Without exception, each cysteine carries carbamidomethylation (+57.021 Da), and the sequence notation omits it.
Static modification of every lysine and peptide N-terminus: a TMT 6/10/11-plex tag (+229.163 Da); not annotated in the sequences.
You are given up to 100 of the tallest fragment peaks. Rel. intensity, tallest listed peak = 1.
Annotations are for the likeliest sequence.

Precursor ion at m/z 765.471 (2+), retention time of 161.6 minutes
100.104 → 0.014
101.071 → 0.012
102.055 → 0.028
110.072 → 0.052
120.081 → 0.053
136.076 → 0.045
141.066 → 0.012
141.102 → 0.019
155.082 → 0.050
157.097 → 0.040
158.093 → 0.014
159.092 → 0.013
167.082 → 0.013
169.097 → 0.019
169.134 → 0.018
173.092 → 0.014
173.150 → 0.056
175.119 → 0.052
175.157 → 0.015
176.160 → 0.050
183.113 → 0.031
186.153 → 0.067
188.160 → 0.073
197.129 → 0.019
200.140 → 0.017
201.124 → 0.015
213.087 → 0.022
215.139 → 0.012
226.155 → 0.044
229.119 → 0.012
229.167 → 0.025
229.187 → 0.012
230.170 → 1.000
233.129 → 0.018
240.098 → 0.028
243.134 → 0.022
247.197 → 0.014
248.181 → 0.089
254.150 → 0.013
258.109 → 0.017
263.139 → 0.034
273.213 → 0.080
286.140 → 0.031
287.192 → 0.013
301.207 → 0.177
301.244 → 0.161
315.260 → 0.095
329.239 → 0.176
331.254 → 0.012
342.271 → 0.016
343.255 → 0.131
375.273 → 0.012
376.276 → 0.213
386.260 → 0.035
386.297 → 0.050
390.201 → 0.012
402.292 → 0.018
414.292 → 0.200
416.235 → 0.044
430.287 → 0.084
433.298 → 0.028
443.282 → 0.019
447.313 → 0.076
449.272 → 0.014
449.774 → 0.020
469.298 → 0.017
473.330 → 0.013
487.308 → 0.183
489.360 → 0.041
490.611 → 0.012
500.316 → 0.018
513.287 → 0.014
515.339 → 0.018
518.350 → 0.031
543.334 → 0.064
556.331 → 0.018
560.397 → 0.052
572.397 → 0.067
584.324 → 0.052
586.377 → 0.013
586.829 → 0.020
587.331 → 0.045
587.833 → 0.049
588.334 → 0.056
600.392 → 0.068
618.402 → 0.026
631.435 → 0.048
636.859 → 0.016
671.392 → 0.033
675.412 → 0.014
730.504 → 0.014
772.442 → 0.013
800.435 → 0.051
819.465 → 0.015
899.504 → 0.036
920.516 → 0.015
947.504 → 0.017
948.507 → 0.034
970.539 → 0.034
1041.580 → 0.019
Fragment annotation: 376.276 -> y1 +K, 489.360 -> y2 +L, 560.397 -> y3 +A, 631.435 -> y4 +A, 730.504 -> y5 +V, 301.207 -> b1 +A, 414.292 -> b2 +L, 543.334 -> b3 +E, 671.392 -> b4 +Q, 800.435 -> b5 +E, 899.504 -> b6 +V, 970.539 -> b7 +A, 1041.580 -> b8 +A, 273.213 -> a1, 386.297 -> a2, 515.339 -> a3, 772.442 -> a5, 101.071 -> Q immonium, 102.055 -> E immonium, 230.170 -> whole tag
Leading candidate: ALEQEVAALK
Est. probability: 0.99
Backbone bonds with an ion: 9 of 9; Protein match: Uncharacterized protein (EMIHUDRAFT_200807, R1EHH4); Location: 61-70; Species: Emiliania huxleyi; Observed mass: 1528.927 Da; Residues whose order the peaks leave open: none

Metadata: Sample organism: Emiliania huxleyi. Peptides were generated by digestion with trypsin. The peptide ions were fragmented by HCD; the mass spectrometer was Q Exactive HF.